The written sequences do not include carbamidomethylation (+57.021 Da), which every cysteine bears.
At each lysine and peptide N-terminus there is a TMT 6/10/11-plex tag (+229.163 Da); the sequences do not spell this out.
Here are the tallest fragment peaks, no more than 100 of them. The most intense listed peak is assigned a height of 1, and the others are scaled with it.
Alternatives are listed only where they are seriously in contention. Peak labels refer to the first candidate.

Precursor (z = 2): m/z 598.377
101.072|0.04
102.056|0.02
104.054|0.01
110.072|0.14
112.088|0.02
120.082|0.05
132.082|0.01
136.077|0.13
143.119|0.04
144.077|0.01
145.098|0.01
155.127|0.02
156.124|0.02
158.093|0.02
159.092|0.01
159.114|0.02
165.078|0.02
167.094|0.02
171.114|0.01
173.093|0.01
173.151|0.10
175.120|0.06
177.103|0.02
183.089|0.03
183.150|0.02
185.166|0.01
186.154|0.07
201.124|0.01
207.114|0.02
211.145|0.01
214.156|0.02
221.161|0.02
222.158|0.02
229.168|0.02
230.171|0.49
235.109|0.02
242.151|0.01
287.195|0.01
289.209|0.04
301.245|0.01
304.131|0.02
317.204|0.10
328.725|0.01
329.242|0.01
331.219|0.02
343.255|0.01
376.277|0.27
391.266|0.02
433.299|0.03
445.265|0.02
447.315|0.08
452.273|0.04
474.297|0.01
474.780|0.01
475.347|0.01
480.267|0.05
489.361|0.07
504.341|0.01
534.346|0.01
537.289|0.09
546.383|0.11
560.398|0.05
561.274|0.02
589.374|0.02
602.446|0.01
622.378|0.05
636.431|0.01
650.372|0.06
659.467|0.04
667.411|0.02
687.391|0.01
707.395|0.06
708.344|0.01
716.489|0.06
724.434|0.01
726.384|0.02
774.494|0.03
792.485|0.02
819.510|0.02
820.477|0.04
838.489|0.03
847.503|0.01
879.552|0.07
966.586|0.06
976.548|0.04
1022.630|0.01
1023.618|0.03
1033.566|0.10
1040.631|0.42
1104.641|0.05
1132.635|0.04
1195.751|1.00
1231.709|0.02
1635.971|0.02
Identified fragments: y1 +K at 376.277, y2 +L at 489.361, y3 +G at 546.383, y4 +I at 659.467, y5 +G at 716.489, y6 +Y at 879.552, b1 +S at 317.204, b2 +Y at 480.267, b3 +G at 537.289, b4 +I at 650.372, b5 +G at 707.395, b6 +L at 820.477, a1 at 289.209, a2 at 452.273, a4 at 622.378, a6 at 792.485, precursor-H2O++ at 589.374, precursor at 1195.751, imm(Y) at 136.077, intact tag at 230.171
Peptide: SYGIGLK
Confidence: very high
Modified residues: only the fixed ones; Molecular formula: C50[13C]8H96N10[15N]2O14; Calculated mass: 1194.7378 Da; Bond coverage: 6 of 6; Protein's organism: Cupriavidus necator; Measured neutral mass: 1194.739 Da

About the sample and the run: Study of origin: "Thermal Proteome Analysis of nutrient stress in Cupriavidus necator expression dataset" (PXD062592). Material from Cupriavidus necator H16 was analysed. The sample: strain: H16; material: cells. Peptides were produced with trypsin as the protease. For these measurements the instrument was Q Exactive. Note that fragments of known charge are reported as if singly charged.